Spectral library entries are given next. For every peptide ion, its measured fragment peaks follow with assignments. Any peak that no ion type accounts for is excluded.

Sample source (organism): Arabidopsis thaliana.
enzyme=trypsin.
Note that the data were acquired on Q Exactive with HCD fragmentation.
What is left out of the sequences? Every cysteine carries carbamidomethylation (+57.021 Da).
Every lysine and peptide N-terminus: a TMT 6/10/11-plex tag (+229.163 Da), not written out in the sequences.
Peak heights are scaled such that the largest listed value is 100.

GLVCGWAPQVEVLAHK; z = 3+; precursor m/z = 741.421
110.070(7.2) immonium H
159.092(17.7) immonium W
198.123(4.5) int PQ-CO
226.118(31.3) int PQ
230.170(29.4) tag ion
257.171(10.8) y2²⁺
287.189(4.6) b1
292.688(5.5) y3²⁺
325.187(12.2) int PQV
349.235(6.2) y4²⁺
376.275(40.3) y1
400.273(7.1) b2
454.229(17.1) int PQVE
499.343(13.0) b3
513.334(42.6) y2
553.295(5.0) int PQVEV
584.373(32.0) y3
625.379(10.7) y9²⁺
659.371(9.4) b4
697.455(28.4) y4
716.396(31.1) b5
796.528(14.8) y5
874.476(21.9) a6
902.473(44.4) b6
925.564(20.0) y6
945.515(8.1) a7
973.511(100.0) b7
1024.640(9.7) y7
1198.609(6.0) b9
1249.743(13.0) y9
1297.672(4.8) b10
1426.712(4.4) b11
Certainty: 0.99

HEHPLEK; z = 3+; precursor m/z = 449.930
110.071(90.3) immonium H
230.170(100.0) tag ion
317.166(9.5) b3²⁺
358.224(13.7) y4²⁺
367.225(14.8) b1
376.275(52.3) y1
496.269(36.1) b2
505.317(40.5) y2
605.330(13.3) a3
618.404(28.8) y3
633.327(26.0) b3
715.462(10.3) y4
Certainty: 0.99